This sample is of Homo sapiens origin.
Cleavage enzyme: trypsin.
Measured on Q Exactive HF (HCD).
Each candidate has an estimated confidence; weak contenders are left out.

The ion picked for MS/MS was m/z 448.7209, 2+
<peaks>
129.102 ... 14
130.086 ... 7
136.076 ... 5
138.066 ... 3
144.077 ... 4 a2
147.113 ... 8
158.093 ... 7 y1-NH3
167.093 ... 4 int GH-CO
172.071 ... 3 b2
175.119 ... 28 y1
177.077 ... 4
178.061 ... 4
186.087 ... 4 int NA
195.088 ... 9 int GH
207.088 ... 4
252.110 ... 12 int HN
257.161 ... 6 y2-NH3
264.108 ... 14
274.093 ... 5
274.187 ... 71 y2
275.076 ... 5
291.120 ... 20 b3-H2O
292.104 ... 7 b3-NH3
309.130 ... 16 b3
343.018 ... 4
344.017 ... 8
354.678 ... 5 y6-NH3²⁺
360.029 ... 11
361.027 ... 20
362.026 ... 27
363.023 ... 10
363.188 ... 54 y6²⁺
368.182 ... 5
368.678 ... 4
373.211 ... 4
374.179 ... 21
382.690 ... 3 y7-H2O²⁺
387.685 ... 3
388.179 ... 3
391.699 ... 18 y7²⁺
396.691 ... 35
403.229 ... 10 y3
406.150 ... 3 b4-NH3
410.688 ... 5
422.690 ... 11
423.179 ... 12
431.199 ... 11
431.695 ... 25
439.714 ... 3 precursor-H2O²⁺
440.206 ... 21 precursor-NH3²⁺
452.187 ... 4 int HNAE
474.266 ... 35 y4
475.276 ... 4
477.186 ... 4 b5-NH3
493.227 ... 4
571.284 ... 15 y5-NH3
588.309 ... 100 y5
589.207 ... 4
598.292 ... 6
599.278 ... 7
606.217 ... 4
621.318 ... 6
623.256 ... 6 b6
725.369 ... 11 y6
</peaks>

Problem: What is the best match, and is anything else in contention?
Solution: NGHNAEVR
Confidence in the match: secure, 99%

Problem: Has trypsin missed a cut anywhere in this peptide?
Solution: It has none.

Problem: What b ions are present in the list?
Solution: b2, b3 and b6.

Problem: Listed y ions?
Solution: y1, y2, y3, y4, y5, y6 and y7.

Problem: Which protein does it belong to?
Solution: Heterogeneous nuclear ribonucleoproteins A2/B1 (HNRNPA2B1, P22626), residues 178 to 185.